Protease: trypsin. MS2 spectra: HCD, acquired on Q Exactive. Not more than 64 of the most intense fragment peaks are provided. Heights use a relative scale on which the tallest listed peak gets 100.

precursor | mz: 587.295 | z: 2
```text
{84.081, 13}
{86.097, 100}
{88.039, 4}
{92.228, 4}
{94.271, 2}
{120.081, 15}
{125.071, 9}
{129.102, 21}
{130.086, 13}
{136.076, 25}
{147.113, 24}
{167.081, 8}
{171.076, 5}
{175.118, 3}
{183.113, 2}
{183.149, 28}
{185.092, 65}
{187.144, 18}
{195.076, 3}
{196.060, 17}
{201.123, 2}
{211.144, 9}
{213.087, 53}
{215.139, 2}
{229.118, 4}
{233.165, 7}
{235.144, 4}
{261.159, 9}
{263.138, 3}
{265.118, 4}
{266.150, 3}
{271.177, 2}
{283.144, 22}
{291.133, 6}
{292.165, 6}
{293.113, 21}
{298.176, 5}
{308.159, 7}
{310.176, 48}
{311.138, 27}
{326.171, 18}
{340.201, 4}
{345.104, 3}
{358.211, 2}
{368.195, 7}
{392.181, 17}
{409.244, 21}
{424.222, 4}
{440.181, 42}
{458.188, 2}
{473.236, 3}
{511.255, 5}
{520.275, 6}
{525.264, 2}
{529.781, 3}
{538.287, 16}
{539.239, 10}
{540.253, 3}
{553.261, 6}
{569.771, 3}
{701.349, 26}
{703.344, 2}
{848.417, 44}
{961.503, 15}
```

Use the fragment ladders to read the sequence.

The precursor, m/z 587.295 with charge state 2+, has neutral mass 1172.575 Da.

For the y series, read from the C-terminus and start from water plus a proton (19.018):
y1 147.113: +128.095 = K
y2 310.176: +163.063 = Y
y3 409.244: +99.068 = V
y4 538.287: +129.043 = E
y5 701.349: +163.062 = Y
y6 848.417: +147.068 = F
y7 961.503: +113.086 = L/I
How far from the last y ion to MH+? 212.08 = perhaps D + P (order unknown)

The b series is read from the N-terminus and starts from a proton (1.007):
b2 213.087: +212.080 = perhaps D + P (order unknown)
b3 326.171: +113.084 = L/I
b4 473.236: +147.065 = F

These singly charged ions give only part of the sequence: <212.080>LFYEVYK. L = Leu or Ile.

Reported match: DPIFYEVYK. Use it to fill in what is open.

212.080 = DP (calculated 212.080)
The whole peptide comes to 1172.575 Da, against 1172.575 measured.

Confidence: near certain
Interpreted peaks:
| m/z | ion |
|---|---|
| 147.113 | y1 |
| 310.176 | y2 |
| 409.244 | y3 |
| 538.287 | y4 |
| 701.349 | y5 |
| 848.417 | y6 |
| 961.503 | y7 |
| 529.781 | y8 2+ |
| 213.087 | b2 |
| 326.171 | b3 |
| 473.236 | b4 |
| 129.102 | y1-H2O |
| 130.086 | y1-NH3 |
| 292.165 | y2-H2O |
| 520.275 | y4-H2O |
| 195.076 | b2-H2O |
| 308.159 | b3-H2O |
| 88.039 | a1 |
| 185.092 | a2 |
| 298.176 | a3 |
| 183.149 | int PI-CO |
| 201.123 | int EV-CO |
| 211.144 | int PI |
| 229.118 | int EV |
| 233.165 | int IF-CO |
| 235.144 | int VY-CO |
| 261.159 | int IF |
| 263.138 | int VY |
| 265.118 | int YE-CO |
| 283.144 | int FY-CO |
| 293.113 | int YE |
| 311.138 | int FY |
| 358.211 | int PIF |
| 392.181 | int YEV |
| 424.222 | int IFY |
| 440.181 | int FYE |
| 553.261 | int IFYE |
| 84.081 | K-NH3 immonium |
| 86.097 | L/I immonium |
| 120.081 | F immonium |
| 136.076 | Y immonium |